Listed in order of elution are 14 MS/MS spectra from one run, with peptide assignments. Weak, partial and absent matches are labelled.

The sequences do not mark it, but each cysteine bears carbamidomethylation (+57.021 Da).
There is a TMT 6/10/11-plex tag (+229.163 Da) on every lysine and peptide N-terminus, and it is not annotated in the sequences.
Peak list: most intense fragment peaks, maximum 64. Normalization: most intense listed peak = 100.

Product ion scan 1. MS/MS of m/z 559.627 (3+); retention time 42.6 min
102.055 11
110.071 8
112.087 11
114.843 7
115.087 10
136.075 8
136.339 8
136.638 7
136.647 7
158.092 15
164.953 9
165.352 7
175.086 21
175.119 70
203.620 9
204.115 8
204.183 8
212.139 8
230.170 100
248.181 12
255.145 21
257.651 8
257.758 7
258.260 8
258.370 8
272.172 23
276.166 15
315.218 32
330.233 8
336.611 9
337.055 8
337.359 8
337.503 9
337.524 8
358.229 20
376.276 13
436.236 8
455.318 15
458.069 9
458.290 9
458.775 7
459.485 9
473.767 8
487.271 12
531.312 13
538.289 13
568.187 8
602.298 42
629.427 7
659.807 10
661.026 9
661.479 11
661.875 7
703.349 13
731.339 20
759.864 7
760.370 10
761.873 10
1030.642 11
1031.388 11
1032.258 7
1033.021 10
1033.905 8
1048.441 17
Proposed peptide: QEDEW[Oxidation]DKPR (0.75) / another sequence or form (0.25)
Ions assigned:
* 175.12 = y1 +R
* 272.17 = y2 +P
* 629.43 = y3 +K
* 315.22 = y3++
* 473.77 = y5++ +W[Oxidation]D
* 538.29 = y6++ +E
* 358.23 = b1 +Q
* 487.27 = b2 +E
* 602.30 = b3 +D
* 731.34 = b4 +E
* 1048.44 = b6 +W[Oxidation]D
* 703.35 = b7++ +K
* 158.09 = y1-NH3
* 255.15 = y2-NH3
* 330.23 = a1
* 102.06 = Imm-E
* 112.09 = Imm-R-NH3
* 230.17 = tag ion

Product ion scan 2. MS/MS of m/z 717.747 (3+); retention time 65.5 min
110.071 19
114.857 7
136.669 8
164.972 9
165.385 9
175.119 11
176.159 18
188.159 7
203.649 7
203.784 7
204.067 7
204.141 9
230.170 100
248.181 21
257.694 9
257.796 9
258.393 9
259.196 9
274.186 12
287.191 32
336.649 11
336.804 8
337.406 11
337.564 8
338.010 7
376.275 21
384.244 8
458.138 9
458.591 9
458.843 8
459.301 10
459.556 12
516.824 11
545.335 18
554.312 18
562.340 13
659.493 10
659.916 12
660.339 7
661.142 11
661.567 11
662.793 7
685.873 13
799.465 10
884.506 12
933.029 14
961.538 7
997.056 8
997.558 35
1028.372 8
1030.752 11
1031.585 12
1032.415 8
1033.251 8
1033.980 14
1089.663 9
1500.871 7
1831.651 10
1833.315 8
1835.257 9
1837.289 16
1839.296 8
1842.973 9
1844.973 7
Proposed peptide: GPP[Oxidation]GPP[Oxidation]GLQGP[Oxidation]KGEK (0.70) / another sequence or form (0.30)
Ions assigned:
* 376.28 = y1 +K
* 562.34 = y3 +GE
* 516.82 = y5++ +P[Oxidation]K
* 1089.66 = y6 +G
* 545.34 = y6++
* 1500.87 = y10
* 799.47 = y11++ +P
* 884.51 = y13++ +P[Oxidation]G
* 933.03 = y14++ +P
* 287.19 = b1 +G
* 384.24 = b2 +P
* 554.31 = b4 +P[Oxidation]G
* 259.20 = a1
* 230.17 = tag ion

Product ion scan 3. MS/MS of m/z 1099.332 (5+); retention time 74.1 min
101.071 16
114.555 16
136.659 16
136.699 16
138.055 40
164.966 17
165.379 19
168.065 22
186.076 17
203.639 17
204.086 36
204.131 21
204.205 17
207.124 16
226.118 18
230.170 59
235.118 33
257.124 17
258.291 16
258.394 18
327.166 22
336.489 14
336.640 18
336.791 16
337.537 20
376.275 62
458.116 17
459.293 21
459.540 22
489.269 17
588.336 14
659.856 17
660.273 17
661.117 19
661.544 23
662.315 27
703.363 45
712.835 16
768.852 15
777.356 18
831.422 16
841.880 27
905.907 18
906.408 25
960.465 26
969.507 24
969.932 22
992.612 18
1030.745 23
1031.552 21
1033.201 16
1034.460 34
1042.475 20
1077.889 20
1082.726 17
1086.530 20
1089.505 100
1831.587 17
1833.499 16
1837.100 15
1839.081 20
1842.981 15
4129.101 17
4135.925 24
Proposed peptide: MQVDQEEPHTEEQQQ[Deamidated]QPQTPAENKAESEEM[Oxidation]ETSQAGSKDK with an M+2 precursor (0.30) / MQVDQEEPHTEEQQQQPQTPAENKAESEEM[Oxidation]ETSQAGSKDK with an M+3 precursor (0.30) / MQVDQEEPHTEEQQQQPQTPAEN[Deamidated]KAESEEM[Oxidation]ETSQAGSKDK with an M+2 precursor (0.10) / MQVDQEEPHTEEQQQQP[Oxidation]QTPAENKAESEEMETSQAGSKDK with an M+3 precursor (0.05) / another sequence or form (0.25)
Ions assigned (first sequence):
* 376.28 = y1 +K
* 992.61 = y5
* 489.27 = b2 +MQ
* 588.34 = b3 +V
* 703.36 = b4 +D
* 831.42 = b5 +Q
* 960.47 = b6 +E
* 1089.51 = b7 +E
* 662.32 = b9++ +PH
* 712.84 = b10++ +T
* 777.36 = b11++ +E
* 841.88 = b12++ +E
* 905.91 = b13++ +Q
* 969.93 = b14++ +Q
* 1034.46 = b15++ +Q[Deamidated]
* 459.29 = y4-H2O++
* 257.12 = internal-QAG
* 327.17 = internal-PQT
* 101.07 = Imm-Q
* 230.17 = tag ion
* 906.41 = b13++ iso1

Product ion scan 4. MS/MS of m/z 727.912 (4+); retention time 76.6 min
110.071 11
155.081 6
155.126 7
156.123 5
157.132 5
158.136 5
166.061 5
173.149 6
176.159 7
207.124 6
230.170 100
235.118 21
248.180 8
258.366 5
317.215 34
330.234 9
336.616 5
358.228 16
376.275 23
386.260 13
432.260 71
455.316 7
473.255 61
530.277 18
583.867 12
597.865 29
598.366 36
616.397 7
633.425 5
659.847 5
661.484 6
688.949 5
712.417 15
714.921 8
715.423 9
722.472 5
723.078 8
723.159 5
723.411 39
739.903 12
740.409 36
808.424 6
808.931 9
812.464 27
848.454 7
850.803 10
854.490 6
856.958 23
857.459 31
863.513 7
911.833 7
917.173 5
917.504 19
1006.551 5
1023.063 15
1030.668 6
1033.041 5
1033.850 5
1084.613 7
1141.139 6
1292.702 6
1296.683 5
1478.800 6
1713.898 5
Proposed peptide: QDGPLPKPHSVSLNDTETRK with an M+2 precursor (0.99)
Mods: only the fixed ones
Calculated mass: 2905.6230 Da
Bond coverage: 10 of 19
Order not fixed by the main ion series: P4-L5, P6-K7, P8-H9, S10-V11, S12-D15, T16-E17, T18-R19
Ions assigned:
* 376.28 = y1 +K
* 633.43 = y3 +TR
* 317.22 = y3++
* 863.51 = y5 +TE
* 432.26 = y5++
* 1292.70 = y9
* 1478.80 = y11 +SV
* 739.90 = y11++
* 856.96 = y13++ +PH
* 723.08 = y15+++ +PK
* 358.23 = b1 +Q
* 473.26 = b2 +D
* 530.28 = b3 +G
* 740.41 = b5 +PL
* 597.87 = b7++ +PK
* 714.92 = b9++ +PH
* 616.40 = y3-NH3
* 330.23 = a1
* 712.42 = a5
* 723.16 = p-NH3++++
* 155.08 = internal-GP
* 207.12 = internal-PH-CO
* 235.12 = internal-PH
* 455.32 = internal-PK
* 110.07 = Imm-H
* 230.17 = tag ion
* 598.37 = b7++ iso1
* 715.42 = b9++ iso1
* 723.41 = p-NH3++++ iso1
* 857.46 = y13++ iso1

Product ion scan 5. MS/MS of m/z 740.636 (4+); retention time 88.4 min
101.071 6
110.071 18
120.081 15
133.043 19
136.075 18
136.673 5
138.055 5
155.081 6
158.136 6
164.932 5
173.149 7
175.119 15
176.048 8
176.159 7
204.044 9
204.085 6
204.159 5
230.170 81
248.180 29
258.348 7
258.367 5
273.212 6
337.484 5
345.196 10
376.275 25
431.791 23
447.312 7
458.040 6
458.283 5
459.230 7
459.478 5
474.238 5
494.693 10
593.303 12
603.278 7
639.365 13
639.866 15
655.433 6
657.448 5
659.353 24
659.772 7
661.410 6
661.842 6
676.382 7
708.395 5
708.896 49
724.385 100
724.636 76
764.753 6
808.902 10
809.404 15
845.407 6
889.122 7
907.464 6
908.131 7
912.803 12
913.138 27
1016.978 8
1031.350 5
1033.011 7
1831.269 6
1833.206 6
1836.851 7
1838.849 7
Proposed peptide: DEELEKDTM[Oxidation]DNWDEKK with an M+2 precursor (0.85) / another sequence or form (0.15)
Mods: oxidation on M9
Calculated mass: 2956.5147 Da
Bond coverage: 8 of 15
Order not fixed by the main ion series: L4-E5, K6-D7, T8-D10, N11-D13, E14-K15
Ions assigned:
* 376.28 = y1 +K
* 431.79 = y3++ +EK
* 639.37 = y6++ +NWD
* 345.20 = b1 +D
* 474.24 = b2 +E
* 603.28 = b3 +E
* 845.41 = b5 +LE
* 659.35 = b7++ +KD
* 230.17 = tag ion
* 639.87 = y6++ iso1

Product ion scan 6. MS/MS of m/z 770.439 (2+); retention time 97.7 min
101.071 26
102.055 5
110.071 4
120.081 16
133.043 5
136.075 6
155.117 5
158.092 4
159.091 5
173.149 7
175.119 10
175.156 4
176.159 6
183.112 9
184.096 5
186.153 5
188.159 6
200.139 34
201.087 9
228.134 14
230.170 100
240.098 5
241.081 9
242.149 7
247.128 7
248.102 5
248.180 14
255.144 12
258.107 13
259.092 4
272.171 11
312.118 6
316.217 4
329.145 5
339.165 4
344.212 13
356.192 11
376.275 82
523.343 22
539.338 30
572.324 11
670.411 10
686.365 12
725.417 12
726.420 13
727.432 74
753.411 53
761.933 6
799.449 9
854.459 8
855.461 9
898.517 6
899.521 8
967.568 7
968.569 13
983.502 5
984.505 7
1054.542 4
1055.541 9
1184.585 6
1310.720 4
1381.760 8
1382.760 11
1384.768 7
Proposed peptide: NLDNIVLQQPR with an M+1 precursor (0.40) / NLDNIVLQQ[Deamidated]PR (0.25) / NLDNIVLQ[Deamidated]QPR (0.15) / another sequence or form (0.20)
Ions assigned (first sequence):
* 175.12 = y1 +R
* 272.17 = y2 +P
* 967.57 = y8
* 344.21 = b1 +N
* 572.32 = b3 +LD
* 686.37 = b4 +N
* 799.45 = b5 +I
* 898.52 = b6 +V
* 158.09 = y1-NH3
* 255.14 = y2-NH3
* 316.22 = a1
* 101.07 = Imm-Q
* 230.17 = tag ion
* 899.52 = b6 iso1
* 968.57 = y8 iso1

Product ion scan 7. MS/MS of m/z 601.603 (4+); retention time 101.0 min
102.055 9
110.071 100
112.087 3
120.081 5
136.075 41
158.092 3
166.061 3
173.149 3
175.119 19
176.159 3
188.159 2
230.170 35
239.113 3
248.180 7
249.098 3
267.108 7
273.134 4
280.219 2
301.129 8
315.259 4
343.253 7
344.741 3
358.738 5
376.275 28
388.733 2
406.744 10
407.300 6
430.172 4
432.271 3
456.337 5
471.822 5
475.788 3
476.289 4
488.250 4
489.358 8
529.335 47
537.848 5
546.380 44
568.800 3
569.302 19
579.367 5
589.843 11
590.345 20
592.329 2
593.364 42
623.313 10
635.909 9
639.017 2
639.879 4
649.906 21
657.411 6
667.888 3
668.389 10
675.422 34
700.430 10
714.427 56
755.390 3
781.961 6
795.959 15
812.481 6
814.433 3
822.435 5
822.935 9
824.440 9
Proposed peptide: LIKEDQIEYHEGLK with an M+1 precursor (0.99)
Mods: only the fixed ones
Calculated mass: 2401.3825 Da
Bond coverage: 13 of 13
Order not fixed by the main ion series: none
Ions assigned:
* 376.28 = y1 +K
* 489.36 = y2 +L
* 546.38 = y3 +G
* 675.42 = y4 +E
* 812.48 = y5 +H
* 406.74 = y5++
* 343.25 = b1 +L
* 456.34 = b2 +I
* 407.30 = b3++ +K
* 471.82 = b4++ +E
* 529.34 = b5++ +D
* 593.36 = b6++ +Q
* 649.91 = b7++ +I
* 714.43 = b8++ +E
* 795.96 = b9++ +Y
* 657.41 = y4-H2O
* 315.26 = a1
* 239.11 = internal-HE-CO
* 249.10 = internal-HE-H2O
* 267.11 = internal-HE
* 273.13 = internal-YH-CO
* 301.13 = internal-YH
* 430.17 = internal-EYH
* 102.06 = Imm-E
* 110.07 = Imm-H
* 136.08 = Imm-Y
* 230.17 = tag ion

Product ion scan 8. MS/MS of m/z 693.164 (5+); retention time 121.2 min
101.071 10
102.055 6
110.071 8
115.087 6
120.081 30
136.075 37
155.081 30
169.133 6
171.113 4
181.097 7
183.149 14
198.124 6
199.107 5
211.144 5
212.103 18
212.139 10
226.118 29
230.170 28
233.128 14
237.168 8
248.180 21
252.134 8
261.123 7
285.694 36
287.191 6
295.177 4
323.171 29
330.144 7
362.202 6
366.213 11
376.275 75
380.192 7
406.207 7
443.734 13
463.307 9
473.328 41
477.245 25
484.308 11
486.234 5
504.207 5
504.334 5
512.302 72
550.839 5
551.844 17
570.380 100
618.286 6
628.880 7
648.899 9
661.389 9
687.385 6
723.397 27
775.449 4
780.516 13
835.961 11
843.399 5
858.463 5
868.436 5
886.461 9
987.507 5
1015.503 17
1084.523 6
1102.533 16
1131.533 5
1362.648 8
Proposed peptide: GPQPNYESPYPGAPTFGSQPGPPQPLPPK with an M+1 precursor (0.90)
Mods: only the fixed ones
Calculated mass: 3459.7869 Da
Bond coverage: 13 of 28
Order not fixed by the main ion series: P2-Q3, P4-N5, P9-Y10, P11-Q19, P20-G21, P22-Q24, P25-L26
Ions assigned:
* 376.28 = y1 +K
* 473.33 = y2 +P
* 237.17 = y2++
* 570.38 = y3 +P
* 285.69 = y3++
* 780.52 = y5 +PL
* 551.84 = y8++ +PPQ
* 628.88 = y10++ +PG
* 287.19 = b1 +G
* 512.30 = b3 +PQ
* 723.40 = b5 +PN
* 886.46 = b6 +Y
* 1015.50 = b7 +E
* 1102.53 = b8 +S
* 1362.65 = b10 +PY
* 1084.52 = b8-H2O
* 484.31 = a3
* 858.46 = a6
* 987.51 = a7
* 155.08 = internal-PG
* 171.11 = internal-PT-CO
* 181.10 = internal-PT-H2O
* 183.15 = internal-PL-CO
* 198.12 = internal-PQ-CO
* 199.11 = internal-PT
* 211.14 = internal-PL
* 212.10 = internal-PN
* 226.12 = internal-PQ
* 233.13 = internal-PY-CO
* 252.13 = internal-PGP
* 261.12 = internal-PY
* 323.17 = internal-PQP
* 380.19 = internal-QPGP
* 477.25 = internal-PGPPQ
* 486.23 = internal-PYPGA
* 504.21 = internal-PNYE
* 618.29 = internal-PTFGSQ
* 101.07 = Imm-Q
* 102.06 = Imm-E
* 120.08 = Imm-F
* 136.08 = Imm-Y
* 230.17 = tag ion

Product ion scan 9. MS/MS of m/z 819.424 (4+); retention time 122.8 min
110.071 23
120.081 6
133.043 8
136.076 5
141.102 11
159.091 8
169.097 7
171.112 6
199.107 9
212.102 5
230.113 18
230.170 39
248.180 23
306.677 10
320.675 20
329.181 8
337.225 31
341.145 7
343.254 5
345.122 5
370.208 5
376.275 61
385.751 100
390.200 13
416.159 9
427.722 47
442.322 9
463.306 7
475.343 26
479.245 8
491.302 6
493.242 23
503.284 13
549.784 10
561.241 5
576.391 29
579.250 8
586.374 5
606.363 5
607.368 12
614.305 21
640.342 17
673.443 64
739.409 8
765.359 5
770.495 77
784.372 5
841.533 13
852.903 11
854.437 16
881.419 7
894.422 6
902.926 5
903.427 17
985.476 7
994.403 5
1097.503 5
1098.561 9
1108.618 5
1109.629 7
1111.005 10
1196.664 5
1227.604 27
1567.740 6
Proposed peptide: CIHVDMLEPNEHTPSCALVAPPTVK with an M+1 precursor (0.99)
Mods: only the fixed ones
Calculated mass: 3272.6762 Da
Bond coverage: 18 of 24
Order not fixed by the main ion series: P9-E11, P14-A17, L18-V19
Ions assigned:
* 376.28 = y1 +K
* 475.34 = y2 +V
* 576.39 = y3 +T
* 673.44 = y4 +P
* 337.23 = y4++
* 770.50 = y5 +P
* 385.75 = y5++
* 841.53 = y6 +A
* 390.20 = b1 +C
* 503.28 = b2 +I
* 640.34 = b3 +H
* 320.68 = b3++
* 739.41 = b4 +V
* 370.21 = b4++
* 854.44 = b5 +D
* 427.72 = b5++
* 985.48 = b6 +M
* 493.24 = b6++
* 1098.56 = b7 +L
* 549.78 = b7++
* 1227.60 = b8 +E
* 614.31 = b8++
* 1567.74 = b11 +PNE
* 784.37 = b11++
* 852.90 = b12++ +H
* 903.43 = b13++ +T
* 1111.01 = b17++
* 894.42 = b13-H2O++
* 141.10 = internal-AP-CO
* 169.10 = internal-AP
* 171.11 = internal-VA
* 199.11 = internal-TP
* 212.10 = internal-PN
* 341.15 = internal-EPN
* 345.12 = internal-PSC
* 416.16 = internal-PSCA
* 579.25 = internal-PNEHT
* 110.07 = Imm-H
* 133.04 = Imm-C(cam)
* 230.17 = tag ion

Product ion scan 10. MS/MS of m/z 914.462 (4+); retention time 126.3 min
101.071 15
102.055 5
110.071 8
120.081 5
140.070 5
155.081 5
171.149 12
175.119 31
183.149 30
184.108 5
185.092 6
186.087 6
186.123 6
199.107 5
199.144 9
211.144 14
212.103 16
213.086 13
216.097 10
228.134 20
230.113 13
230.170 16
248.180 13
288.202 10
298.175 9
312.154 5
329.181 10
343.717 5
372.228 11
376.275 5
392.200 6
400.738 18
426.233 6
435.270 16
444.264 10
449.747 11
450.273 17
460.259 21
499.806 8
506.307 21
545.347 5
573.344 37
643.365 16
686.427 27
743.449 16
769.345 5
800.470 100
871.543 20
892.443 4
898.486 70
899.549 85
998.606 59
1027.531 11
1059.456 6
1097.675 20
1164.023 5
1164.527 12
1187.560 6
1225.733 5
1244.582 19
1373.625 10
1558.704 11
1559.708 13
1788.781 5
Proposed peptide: TEIIGGVVVQTPISQNGGDGQEGCEPGTHAFLR with an M+2 precursor (0.85) / TEIIGGVVVQTPISQN[Deamidated]GGDGQEGCEPGTHAFLR with an M+1 precursor (0.10)
The extra dalton could be deamidation or an isotope peak.
Mods: only the fixed ones
Calculated mass: 3651.8154 Da
Bond coverage: 20 of 32
Order not fixed by the main ion series: T1-E2, P12-D19, G20-Q21, P26-T28
Ions assigned (first sequence):
* 175.12 = y1 +R
* 288.20 = y2 +L
* 435.27 = y3 +F
* 506.31 = y4 +A
* 643.37 = y5 +H
* 898.49 = y8 +PGT
* 449.75 = y8++
* 1027.53 = y9 +E
* 1187.56 = y10 +C
* 1244.58 = y11 +G
* 1373.63 = y12 +E
* 1558.70 = y14 +GQ
* 1164.02 = y22++
* 460.26 = b2 +TE
* 573.34 = b3 +I
* 686.43 = b4 +I
* 743.45 = b5 +G
* 800.47 = b6 +G
* 998.61 = b8 +VV
* 1097.68 = b9 +V
* 1225.73 = b10 +Q
* 545.35 = a3
* 155.08 = internal-PG
* 171.15 = internal-VV-CO
* 183.15 = internal-PI-CO
* 186.09 = internal-GQ
* 199.11 = internal-TP
* 199.14 = internal-VV
* 211.14 = internal-PI
* 212.10 = internal-QT-H2O
* 216.10 = internal-SQ
* 228.13 = internal-VQ
* 230.11 = internal-QT
* 298.18 = internal-PIS
* 329.18 = internal-VQT
* 426.23 = internal-VQTP
* 101.07 = Imm-Q
* 102.06 = Imm-E
* 110.07 = Imm-H
* 120.08 = Imm-F
* 230.17 = tag ion
* 1164.53 = y22++ iso1
* 1559.71 = y14 iso1

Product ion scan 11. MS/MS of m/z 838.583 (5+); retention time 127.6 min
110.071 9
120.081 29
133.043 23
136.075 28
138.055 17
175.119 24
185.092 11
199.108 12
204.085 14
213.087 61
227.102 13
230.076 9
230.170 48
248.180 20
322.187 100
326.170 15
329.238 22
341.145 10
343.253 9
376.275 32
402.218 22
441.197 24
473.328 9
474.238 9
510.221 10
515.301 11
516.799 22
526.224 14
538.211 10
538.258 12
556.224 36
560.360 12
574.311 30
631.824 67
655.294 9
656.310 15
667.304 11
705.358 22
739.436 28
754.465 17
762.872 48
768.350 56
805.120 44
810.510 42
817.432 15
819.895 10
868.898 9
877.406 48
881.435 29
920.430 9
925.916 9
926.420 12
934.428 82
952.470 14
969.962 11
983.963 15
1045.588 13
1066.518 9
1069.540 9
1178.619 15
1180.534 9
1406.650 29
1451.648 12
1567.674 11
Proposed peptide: GDICKDDFDNDNVPDIDDVCPENNAITETDFR with an M+2 precursor (0.98)
Mods: only the fixed ones
Calculated mass: 4185.8785 Da
Bond coverage: 20 of 31
Order not fixed by the main ion series: G1-D2, C4-K5, P14-C20, P21-N23, T29-D30
Ions assigned:
* 175.12 = y1 +R
* 322.19 = y2 +F
* 538.26 = y4 +TD
* 667.30 = y5 +E
* 768.35 = y6 +T
* 881.44 = y7 +I
* 952.47 = y8 +A
* 1066.52 = y9 +N
* 1406.65 = y12 +PEN
* 402.22 = b2 +GD
* 515.30 = b3 +I
* 516.80 = b5++ +CK
* 574.31 = b6++ +D
* 631.82 = b7++ +D
* 705.36 = b8++ +F
* 762.87 = b9++ +D
* 819.90 = b10++ +N
* 877.41 = b11++ +D
* 934.43 = b12++ +N
* 983.96 = b13++ +V
* 868.90 = b11-NH3++
* 925.92 = b12-NH3++
* 185.09 = internal-PD-CO
* 199.11 = internal-PE-CO
* 213.09 = internal-PD
* 227.10 = internal-PE
* 230.08 = internal-DN
* 326.17 = internal-PDI
* 341.15 = internal-PEN
* 441.20 = internal-PDID
* 526.22 = internal-PENNA
* 556.22 = internal-PDIDD
* 655.29 = internal-PDIDDV
* 120.08 = Imm-F
* 133.04 = Imm-C(cam)
* 230.17 = tag ion
* 926.42 = b12-NH3++ iso1

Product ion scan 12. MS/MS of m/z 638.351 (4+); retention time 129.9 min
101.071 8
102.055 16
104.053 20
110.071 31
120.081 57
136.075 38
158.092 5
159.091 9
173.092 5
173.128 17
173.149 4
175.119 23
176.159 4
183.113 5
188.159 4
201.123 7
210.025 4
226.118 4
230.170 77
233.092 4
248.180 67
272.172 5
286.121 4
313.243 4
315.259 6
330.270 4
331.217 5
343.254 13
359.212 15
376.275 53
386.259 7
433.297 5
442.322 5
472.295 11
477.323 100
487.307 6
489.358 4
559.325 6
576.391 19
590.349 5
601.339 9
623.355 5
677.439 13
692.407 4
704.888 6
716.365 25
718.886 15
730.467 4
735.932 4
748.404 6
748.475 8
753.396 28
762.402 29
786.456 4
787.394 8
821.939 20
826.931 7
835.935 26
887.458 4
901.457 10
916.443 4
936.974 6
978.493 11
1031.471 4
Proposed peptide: EIEDAEKYSFMATVTK with an M+1 precursor (0.99)
Mods: only the fixed ones
Calculated mass: 2548.3703 Da
Bond coverage: 14 of 15
Order not fixed by the main ion series: K7-Y8
Ions assigned:
* 376.28 = y1 +K
* 477.32 = y2 +T
* 576.39 = y3 +V
* 677.44 = y4 +T
* 748.48 = y5 +A
* 359.21 = b1 +E
* 472.30 = b2 +I
* 601.34 = b3 +E
* 716.37 = b4 +D
* 787.39 = b5 +A
* 916.44 = b6 +E
* 718.89 = b8++ +KY
* 762.40 = b9++ +S
* 835.94 = b10++ +F
* 901.46 = b11++ +M
* 936.97 = b12++ +A
* 730.47 = y5-H2O
* 753.40 = b9-H2O++
* 826.93 = b10-H2O++
* 978.49 = b13-H2O++
* 331.22 = a1
* 173.09 = internal-AT
* 173.13 = internal-TV-CO
* 183.11 = internal-TV-H2O
* 201.12 = internal-TV
* 487.31 = internal-EK
* 102.06 = Imm-E
* 104.05 = Imm-M
* 120.08 = Imm-F
* 136.08 = Imm-Y
* 230.17 = tag ion

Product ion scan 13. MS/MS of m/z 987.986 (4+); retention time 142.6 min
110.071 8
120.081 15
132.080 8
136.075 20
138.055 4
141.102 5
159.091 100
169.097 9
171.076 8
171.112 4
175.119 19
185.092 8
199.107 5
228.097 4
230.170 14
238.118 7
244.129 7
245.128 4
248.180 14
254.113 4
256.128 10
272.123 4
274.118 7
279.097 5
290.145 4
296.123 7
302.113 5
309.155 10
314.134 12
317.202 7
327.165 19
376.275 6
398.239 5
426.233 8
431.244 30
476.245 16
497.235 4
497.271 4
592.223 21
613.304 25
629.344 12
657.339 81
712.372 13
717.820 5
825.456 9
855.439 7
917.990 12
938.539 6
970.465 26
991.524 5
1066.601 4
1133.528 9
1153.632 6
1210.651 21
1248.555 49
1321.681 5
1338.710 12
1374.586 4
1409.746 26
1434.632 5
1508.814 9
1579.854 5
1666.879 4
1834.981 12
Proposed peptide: SNPEPTDYDWSTTSGVFPASAVAQGSQLLVHSVDR with an M+1 precursor (0.99)
Mods: only the fixed ones
Calculated mass: 3946.9176 Da
Bond coverage: 25 of 34
Order not fixed by the main ion series: P3-E4, P5-T6, S11-V16, P18-A19, S32-V33
Ions assigned:
* 175.12 = y1 +R
* 290.15 = y2 +D
* 476.25 = y4 +SV
* 613.30 = y5 +H
* 712.37 = y6 +V
* 825.46 = y7 +L
* 938.54 = y8 +L
* 1066.60 = y9 +Q
* 1153.63 = y10 +S
* 1210.65 = y11 +G
* 1338.71 = y12 +Q
* 1409.75 = y13 +A
* 1508.81 = y14 +V
* 1579.85 = y15 +A
* 1666.88 = y16 +S
* 1834.98 = y18 +PA
* 917.99 = y18++
* 991.52 = y19++ +F
* 317.20 = b1 +S
* 431.24 = b2 +N
* 657.34 = b4 +PE
* 855.44 = b6 +PT
* 970.47 = b7 +D
* 1133.53 = b8 +Y
* 1248.56 = b9 +D
* 1434.63 = b10 +W
* 1321.68 = y12-NH3
* 629.34 = a4
* 141.10 = internal-PA-CO
* 169.10 = internal-PA
* 171.11 = internal-AV
* 199.11 = internal-PT
* 238.12 = internal-PAS-H2O
* 244.13 = internal-SGV
* 245.13 = internal-FP
* 256.13 = internal-PAS
* 274.12 = internal-WS
* 279.10 = internal-DY
* 296.12 = internal-PTD-H2O
* 302.11 = internal-DW
* 314.13 = internal-PTD
* 327.17 = internal-PASA
* 426.23 = internal-PASAV
* 497.27 = internal-PASAVA
* 592.22 = internal-PTDYD
* 110.07 = Imm-H
* 120.08 = Imm-F
* 136.08 = Imm-Y
* 159.09 = Imm-W
* 230.17 = tag ion

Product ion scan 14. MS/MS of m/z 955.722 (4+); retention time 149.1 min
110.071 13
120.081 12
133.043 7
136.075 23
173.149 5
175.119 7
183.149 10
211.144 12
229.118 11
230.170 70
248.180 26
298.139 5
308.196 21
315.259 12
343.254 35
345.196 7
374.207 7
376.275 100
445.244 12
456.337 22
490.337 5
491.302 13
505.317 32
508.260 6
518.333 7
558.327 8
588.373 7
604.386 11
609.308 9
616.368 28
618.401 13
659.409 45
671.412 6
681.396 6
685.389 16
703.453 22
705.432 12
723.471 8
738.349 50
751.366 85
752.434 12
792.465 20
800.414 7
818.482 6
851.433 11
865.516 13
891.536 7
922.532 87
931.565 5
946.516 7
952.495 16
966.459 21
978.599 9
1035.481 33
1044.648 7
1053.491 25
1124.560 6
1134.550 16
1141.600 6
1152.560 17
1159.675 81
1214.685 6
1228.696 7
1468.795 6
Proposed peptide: DYTEIDSVPPLPLYALLAADDDSYCSSLEK with an M+1 precursor (0.90)
Mods: only the fixed ones
Calculated mass: 3817.8902 Da
Bond coverage: 14 of 29
Order not fixed by the main ion series: P9-Y24
Ions assigned:
* 376.28 = y1 +K
* 505.32 = y2 +E
* 618.40 = y3 +L
* 705.43 = y4 +S
* 792.47 = y5 +S
* 952.50 = y6 +C
* 345.20 = b1 +D
* 508.26 = b2 +Y
* 609.31 = b3 +T
* 738.35 = b4 +E
* 851.43 = b5 +I
* 966.46 = b6 +D
* 1053.49 = b7 +S
* 1152.56 = b8 +V
* 1035.48 = b7-H2O
* 1134.55 = b8-H2O
* 1124.56 = a8
* 308.20 = internal-PPL
* 374.21 = internal-PLY
* 445.24 = internal-PLYA
* 518.33 = internal-PPLPL
* 558.33 = internal-PLYAL
* 671.41 = internal-PLYALL
* 681.40 = internal-PPLPLY
* 133.04 = Imm-C(cam)
* 136.08 = Imm-Y
* 230.17 = tag ion

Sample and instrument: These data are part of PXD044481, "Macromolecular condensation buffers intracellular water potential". The sample analysed here came from Mus musculus. Recorded for this sample: material: primary lung fibroblasts; tmt channels: control, hypoosmotic, hyperosmotic, low temperature, high temperature (duplicates) mixed in one run. The protease here was trypsin. Note that the data were acquired on Q Exactive with HCD fragmentation.